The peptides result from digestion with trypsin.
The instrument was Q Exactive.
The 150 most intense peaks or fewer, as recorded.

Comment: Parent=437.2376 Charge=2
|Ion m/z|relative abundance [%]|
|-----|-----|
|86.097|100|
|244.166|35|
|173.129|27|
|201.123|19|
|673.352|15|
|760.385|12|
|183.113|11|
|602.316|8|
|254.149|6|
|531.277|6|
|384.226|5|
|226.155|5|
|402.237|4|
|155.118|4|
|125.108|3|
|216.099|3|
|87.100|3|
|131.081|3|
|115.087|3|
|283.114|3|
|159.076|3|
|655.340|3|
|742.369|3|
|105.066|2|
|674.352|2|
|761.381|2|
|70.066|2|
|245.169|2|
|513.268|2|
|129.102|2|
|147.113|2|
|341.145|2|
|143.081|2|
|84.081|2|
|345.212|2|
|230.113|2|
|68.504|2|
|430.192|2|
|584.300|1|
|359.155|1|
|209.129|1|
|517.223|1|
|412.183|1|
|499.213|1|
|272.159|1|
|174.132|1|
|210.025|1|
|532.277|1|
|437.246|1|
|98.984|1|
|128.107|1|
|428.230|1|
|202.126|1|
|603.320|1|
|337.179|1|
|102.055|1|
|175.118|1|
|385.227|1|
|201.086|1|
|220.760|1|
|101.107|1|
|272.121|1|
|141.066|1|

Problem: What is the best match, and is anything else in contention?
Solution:
#1 LSAAEGTPK [0.99]

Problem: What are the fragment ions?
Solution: immonium L/I (86.097) | y2 (244.166) | a2 (173.129) | b2 (201.123) | y7 (673.352) | y8 (760.385) | b2-H2O (183.113) | y6 (602.316) | b3-H2O (254.149) | y5 (531.277) | y4-H2O (384.226) | y2-H2O (226.155) | y4 (402.237) | immonium L/I iso1 (87.100) | SA-CO internal (131.081) | AA-CO internal (115.087) | SA internal (159.076) | y7-H2O (655.340) | y8-H2O (742.369) | y7 iso1 (674.352) | y8 iso1 (761.381) | immonium P (70.066) | y2 iso1 (245.169) | y5-H2O (513.268) | y1-H2O (129.102) | y1 (147.113) | AA internal (143.081) | immonium K-NH3 (84.081) | y3 (345.212) | SAA internal (230.113) | y6-H2O (584.300) | SAAE internal (359.155) | b3 (272.159) | a2 iso1 (174.132) | y5 iso1 (532.277) | precursor-H2O++ (428.230) | b2 iso1 (202.126) | y6 iso1 (603.320) | y7++ (337.179) | immonium E (102.055) | y4-H2O iso1 (385.227) | AE internal (201.086) | immonium K (101.107) | SA-H2O internal (141.066)

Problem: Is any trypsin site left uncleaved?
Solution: Missed cleavages: none.

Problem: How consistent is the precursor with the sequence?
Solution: The calculated m/z comes out at 437.2374, for an error of +0.3 ppm.

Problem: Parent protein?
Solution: Adenylate kinase (adk, Q9HXV4), residues 185 to 193.